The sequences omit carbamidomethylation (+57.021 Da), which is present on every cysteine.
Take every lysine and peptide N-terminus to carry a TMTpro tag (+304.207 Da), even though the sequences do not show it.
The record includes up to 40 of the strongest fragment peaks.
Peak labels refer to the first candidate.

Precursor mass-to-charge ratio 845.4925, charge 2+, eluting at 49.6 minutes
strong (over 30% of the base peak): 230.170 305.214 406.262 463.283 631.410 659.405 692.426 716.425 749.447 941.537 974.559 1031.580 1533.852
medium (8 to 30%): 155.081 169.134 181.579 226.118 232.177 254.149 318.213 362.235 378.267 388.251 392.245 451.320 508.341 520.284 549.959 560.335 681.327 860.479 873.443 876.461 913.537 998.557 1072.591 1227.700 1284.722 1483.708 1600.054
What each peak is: 451.320 [y1 +K]; 508.341 [y2 +G]; 692.426 [y4 +PS]; 749.447 [y5 +G]; 974.559 [y7 +PQ]; 1031.580 [y8 +G]; 1227.700 [y10 +PV]; 1284.722 [y11 +G]; 406.262 [b1 +T]; 463.283 [b2 +G]; 560.335 [b3 +P]; 659.405 [b4 +V]; 716.425 [b5 +G]; 941.537 [b7 +PQ]; 998.557 [b8 +G]; 860.479 [y6-17]; 378.267 [a1]; 631.410 [a4]; 913.537 [a7]; 155.081 [internal GP]; 226.118 [internal PQ]; 254.149 [internal GPV]; 305.214 [intact tag]
Potential peptides:
1) TGPVGPQGPSGK [high, 99%]
Modifications: only the fixed ones; Calculated monoisotopic mass: 1688.9707 Da; Mass error: -0.1 ppm; Bonds covered: 9 of 11; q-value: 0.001; Measured neutral mass: 1688.970 Da; Order not fixed by the main ion series: P6-Q7, P9-S10

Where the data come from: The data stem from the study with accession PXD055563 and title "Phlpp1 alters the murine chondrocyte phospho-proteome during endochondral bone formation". Taxonomy: Mus musculus. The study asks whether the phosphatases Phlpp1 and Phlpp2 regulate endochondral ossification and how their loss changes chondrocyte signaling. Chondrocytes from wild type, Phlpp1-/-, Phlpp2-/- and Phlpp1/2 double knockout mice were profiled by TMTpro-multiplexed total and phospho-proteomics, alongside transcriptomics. Protein digestion was performed with trypsin. Data acquired on Orbitrap Fusion Lumos.